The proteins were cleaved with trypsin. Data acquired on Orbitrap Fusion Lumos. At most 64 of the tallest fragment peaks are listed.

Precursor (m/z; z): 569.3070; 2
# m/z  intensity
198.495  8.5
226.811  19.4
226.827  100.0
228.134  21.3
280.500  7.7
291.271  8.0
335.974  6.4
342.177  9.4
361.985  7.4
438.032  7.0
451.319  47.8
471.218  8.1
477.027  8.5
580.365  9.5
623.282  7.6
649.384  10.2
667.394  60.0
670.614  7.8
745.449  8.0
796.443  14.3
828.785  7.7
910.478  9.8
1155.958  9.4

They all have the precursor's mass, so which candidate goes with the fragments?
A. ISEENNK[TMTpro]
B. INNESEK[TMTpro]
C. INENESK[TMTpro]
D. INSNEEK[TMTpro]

B.

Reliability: confident, 99%
Ion assignments: {"228.134": "b2", "342.177": "b3", "451.319": "y1", "471.218": "b4", "580.365": "y2", "649.384": "y3-H2O", "667.394": "y3", "796.443": "y4", "910.478": "y5"}